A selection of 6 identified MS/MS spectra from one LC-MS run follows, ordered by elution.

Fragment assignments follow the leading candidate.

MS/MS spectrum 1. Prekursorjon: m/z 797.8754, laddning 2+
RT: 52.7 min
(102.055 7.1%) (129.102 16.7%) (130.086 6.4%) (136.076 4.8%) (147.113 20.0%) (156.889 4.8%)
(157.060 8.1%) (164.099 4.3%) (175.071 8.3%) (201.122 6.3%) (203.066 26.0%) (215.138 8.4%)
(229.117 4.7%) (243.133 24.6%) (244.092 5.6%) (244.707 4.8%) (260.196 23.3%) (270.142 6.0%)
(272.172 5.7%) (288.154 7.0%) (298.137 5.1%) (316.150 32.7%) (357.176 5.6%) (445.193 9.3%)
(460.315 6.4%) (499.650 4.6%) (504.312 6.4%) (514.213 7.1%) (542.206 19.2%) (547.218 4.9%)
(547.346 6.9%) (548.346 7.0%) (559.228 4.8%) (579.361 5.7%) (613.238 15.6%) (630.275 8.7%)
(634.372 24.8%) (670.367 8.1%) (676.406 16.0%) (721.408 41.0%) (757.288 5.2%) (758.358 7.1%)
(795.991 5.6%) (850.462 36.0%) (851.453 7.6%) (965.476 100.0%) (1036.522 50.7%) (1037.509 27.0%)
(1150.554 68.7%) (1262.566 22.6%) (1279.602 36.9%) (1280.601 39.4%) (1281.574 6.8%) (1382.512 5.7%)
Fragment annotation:
- immonium E, 102.055
- y1-H2O, 129.102
- y1-NH3, 130.086
- y1, 147.113
- a2, 175.071
- int. SI, 201.122
- b2, 203.066
- int. IE-CO, 215.138
- int. DI, 229.117
- int. IE, 243.133
- int. EN, 244.092
- y2, 260.196
- a3, 288.154
- b3-H2O, 298.137
- b3, 316.150
- int. IEN, 357.176
- b4, 445.193
- y4, 460.315
- b5-NH3, 542.206
- y5, 547.346
- b5, 559.228
- b6-NH3, 613.238
- b6, 630.275
- y6, 634.372
- y7, 721.408
- y8, 850.462
- y9, 965.476
- y10, 1036.522
- y11, 1150.554
- y12-NH3, 1262.566
- y12, 1279.602
- y12 M+1, 1280.601
Candidate peptides:
  SDIENADESSSSILK: 99%

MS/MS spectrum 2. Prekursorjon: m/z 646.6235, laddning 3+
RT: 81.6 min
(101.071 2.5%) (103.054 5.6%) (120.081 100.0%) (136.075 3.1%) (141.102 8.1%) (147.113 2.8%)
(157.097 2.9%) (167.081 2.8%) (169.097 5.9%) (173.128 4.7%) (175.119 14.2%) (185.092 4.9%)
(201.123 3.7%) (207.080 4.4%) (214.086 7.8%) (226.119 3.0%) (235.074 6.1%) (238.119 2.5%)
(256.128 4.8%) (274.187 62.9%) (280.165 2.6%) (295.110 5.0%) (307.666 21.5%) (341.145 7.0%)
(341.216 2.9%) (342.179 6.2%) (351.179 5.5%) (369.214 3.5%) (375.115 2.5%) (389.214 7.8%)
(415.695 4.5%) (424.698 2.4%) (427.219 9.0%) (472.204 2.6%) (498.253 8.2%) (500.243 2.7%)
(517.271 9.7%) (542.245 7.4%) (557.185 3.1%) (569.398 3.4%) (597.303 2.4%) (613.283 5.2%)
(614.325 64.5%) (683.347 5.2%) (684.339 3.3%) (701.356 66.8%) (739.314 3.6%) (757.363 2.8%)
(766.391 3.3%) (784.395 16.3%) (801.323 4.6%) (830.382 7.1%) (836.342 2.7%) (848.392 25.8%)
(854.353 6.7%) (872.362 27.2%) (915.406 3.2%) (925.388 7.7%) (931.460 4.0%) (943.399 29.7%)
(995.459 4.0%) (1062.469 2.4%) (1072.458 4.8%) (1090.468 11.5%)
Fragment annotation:
- immonium Q, 101.071
- immonium F, 120.081
- a2, 141.102
- int. PS-CO, 157.097
- int. PS-H2O, 167.081
- b2, 169.097
- int. SL-CO, 173.128
- y1, 175.119
- int. PS, 185.092
- int. SL, 201.123
- int. M(ox)S-CO, 207.080
- int. PQ, 226.119
- int. M(ox)S, 235.074
- b3-H2O, 238.119
- b3, 256.128
- y2, 274.187
- int. FM(ox), 295.110
- y5^2, 307.666
- int. PQD, 341.145
- a4, 341.216
- y6-H2O^2, 342.179
- y6^2, 351.179
- b4, 369.214
- int. DGSD, 375.115
- y3, 389.214
- y7-H2O^2, 415.695
- y7^2, 424.698
- int. PSLE, 427.219
- b5, 498.253
- y4-NH3, 500.243
- y4, 517.271
- int. PSLED, 542.245
- y5-NH3, 597.303
- b6, 613.283
- y5, 614.325
- y6-H2O, 683.347
- y6, 701.356
- y7-CH4SO, 784.395
- y7-H2O, 830.382
- y7, 848.392
- b9-H2O, 854.353
- b9, 872.362
- a10, 915.406
- b10-H2O, 925.388
- y8-CH4SO, 931.460
- b10, 943.399
- y8, 995.459
- a11, 1062.469
- b11-H2O, 1072.458
- b11, 1090.468
Candidate peptides:
  APSLEDGSDAFM(ox)SPQDVR: 99%

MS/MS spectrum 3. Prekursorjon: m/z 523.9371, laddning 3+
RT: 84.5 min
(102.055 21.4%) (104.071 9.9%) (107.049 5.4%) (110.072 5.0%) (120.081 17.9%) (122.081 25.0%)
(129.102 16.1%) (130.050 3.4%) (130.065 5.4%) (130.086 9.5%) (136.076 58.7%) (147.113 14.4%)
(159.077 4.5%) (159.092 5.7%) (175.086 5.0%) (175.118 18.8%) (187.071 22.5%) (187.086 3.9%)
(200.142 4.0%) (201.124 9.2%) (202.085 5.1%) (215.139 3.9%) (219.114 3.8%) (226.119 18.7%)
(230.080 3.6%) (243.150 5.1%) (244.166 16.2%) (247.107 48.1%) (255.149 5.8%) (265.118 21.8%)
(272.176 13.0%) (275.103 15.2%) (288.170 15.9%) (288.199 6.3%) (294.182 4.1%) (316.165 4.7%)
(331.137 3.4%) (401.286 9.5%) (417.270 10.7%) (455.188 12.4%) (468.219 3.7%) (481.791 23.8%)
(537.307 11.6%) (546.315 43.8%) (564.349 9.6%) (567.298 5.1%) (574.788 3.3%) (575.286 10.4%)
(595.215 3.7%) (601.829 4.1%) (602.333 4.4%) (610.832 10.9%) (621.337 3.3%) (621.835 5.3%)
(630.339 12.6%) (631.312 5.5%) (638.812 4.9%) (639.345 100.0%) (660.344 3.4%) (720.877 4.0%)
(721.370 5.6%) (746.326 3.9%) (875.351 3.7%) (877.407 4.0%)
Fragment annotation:
- a1, 102.055
- immonium Y, 136.076
- int. GE-CO, 159.077
- y1, 175.118
- int. GE, 187.071
- a2, 265.118
- b2-H2O, 275.103
- y2, 288.199
- y3, 401.286
- y6^2, 417.270
- y7^2, 481.791
- y8-H2O^2, 537.307
- y8^2, 546.315
- y4, 564.349
- y9-H2O^2, 601.829
- y9-H2O^2 M+1, 602.333
- y9^2, 610.832
- y10-H2O^2, 630.339
- y10^2, 639.345
- y11^2, 720.877
- b7-H2O, 875.351
Candidate peptides:
  EYGEEERLYIIR: 99%

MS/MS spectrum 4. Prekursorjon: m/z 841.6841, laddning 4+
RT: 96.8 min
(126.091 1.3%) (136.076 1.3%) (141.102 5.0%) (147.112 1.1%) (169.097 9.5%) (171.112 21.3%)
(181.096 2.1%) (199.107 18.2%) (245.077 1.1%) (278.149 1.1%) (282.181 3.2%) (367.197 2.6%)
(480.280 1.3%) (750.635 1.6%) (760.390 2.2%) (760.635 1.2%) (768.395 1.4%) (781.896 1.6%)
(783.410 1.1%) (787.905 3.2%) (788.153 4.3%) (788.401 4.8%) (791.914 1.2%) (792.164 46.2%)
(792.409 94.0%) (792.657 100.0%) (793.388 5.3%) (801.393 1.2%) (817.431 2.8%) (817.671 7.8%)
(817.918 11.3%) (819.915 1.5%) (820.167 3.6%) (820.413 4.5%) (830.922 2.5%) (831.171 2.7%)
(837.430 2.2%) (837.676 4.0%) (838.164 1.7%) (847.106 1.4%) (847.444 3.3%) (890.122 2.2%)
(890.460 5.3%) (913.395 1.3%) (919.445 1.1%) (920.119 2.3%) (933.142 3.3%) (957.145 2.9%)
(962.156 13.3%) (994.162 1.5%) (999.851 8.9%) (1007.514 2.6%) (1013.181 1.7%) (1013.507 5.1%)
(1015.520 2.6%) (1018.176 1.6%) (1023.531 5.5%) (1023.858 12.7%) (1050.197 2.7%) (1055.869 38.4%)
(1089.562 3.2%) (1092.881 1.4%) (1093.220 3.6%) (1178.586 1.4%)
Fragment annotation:
- y1, 147.112
- a2, 171.112
- b2-H2O, 181.096
- b2, 199.107
- b3-H2O, 278.149
- int. PAL, 282.181
- b4, 367.197
- b5, 480.280
- y14^2, 783.410
- precursor-NH3^4, 837.430
- precursor-NH3^4 M+1, 837.676
- y23^3, 847.106
- y23^3 M+1, 847.444
- y24^3, 890.122
- y24^3 M+1, 890.460
- y25^3, 933.142
- y26^3, 962.156
- y27^3, 999.851
- y28^3, 1023.531
- y28^3 M+1, 1023.858
- y29^3, 1055.869
- y30^3, 1089.562
Candidate peptides:
  PTPALSEEASSSSIRERPPEEVAARLAQQEK: 90%

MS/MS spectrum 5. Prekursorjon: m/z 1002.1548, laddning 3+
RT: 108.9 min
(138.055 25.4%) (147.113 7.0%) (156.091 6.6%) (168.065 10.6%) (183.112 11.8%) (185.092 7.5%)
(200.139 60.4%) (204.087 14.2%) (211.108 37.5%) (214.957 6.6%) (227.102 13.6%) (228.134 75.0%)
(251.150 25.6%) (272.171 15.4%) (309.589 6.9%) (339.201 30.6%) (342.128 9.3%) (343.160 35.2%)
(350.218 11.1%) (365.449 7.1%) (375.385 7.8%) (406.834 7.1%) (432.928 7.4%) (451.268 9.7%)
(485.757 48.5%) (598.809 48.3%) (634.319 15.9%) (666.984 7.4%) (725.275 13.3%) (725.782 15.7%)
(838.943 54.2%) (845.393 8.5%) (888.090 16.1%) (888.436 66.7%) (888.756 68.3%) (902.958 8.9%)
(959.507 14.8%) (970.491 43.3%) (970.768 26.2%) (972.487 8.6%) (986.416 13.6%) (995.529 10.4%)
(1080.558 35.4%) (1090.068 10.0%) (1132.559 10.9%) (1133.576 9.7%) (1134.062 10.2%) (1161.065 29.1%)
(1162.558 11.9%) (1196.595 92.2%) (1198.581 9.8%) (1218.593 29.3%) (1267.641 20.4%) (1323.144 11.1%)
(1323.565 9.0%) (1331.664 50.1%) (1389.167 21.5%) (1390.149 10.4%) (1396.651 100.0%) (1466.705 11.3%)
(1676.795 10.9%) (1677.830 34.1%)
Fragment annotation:
- y1, 147.113
- a2, 200.139
- b2-NH3, 211.108
- int. PE, 227.102
- b2, 228.134
- int. LQP, 339.201
- int. DPE, 342.128
- b3, 343.160
- y9^2, 485.757
- y11^2, 598.809
- y12^2, 634.319
- y16^2, 838.943
- y17^2, 902.958
- y18^2, 959.507
- y9, 970.491
- y21-NH3^2, 1080.558
- y22^2, 1132.559
- y23^2, 1161.065
- y11, 1196.595
- y24^2, 1218.593
- y12, 1267.641
- y26-NH3^2, 1323.144
- y26^2, 1331.664
- y27^2, 1389.167
Candidate peptides:
  NLDPEN(deam)GSGMALQPLQAAPEPGAQGQREK: 90%

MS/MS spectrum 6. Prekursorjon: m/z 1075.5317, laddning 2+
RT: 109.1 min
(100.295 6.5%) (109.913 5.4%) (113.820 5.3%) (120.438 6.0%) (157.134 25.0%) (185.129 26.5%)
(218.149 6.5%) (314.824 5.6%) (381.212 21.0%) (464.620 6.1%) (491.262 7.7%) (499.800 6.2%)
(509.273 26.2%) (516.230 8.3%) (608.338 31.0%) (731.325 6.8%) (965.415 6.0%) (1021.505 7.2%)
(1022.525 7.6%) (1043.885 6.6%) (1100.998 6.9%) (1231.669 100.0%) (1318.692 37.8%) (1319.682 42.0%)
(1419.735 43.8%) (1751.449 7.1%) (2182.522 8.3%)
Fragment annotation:
- a2, 157.134
- b2, 185.129
- y2, 218.149
- y3, 381.212
- y4-H2O, 491.262
- y4, 509.273
- b5, 516.230
- y5, 608.338
- b7, 731.325
- y11, 1231.669
- y12, 1318.692
- y13, 1419.735
Candidate peptides:
  AIESN(deam)SQTSPLNAEVVQYAK: 85%

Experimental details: The sample originates from Homo sapiens. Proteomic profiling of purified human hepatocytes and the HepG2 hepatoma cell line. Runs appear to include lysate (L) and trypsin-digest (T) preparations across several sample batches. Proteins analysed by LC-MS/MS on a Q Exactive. Recorded for this sample: method: Q Exactive, LC-MS/MS. Protease: trypsin. MS2 fragmentation method: HCD.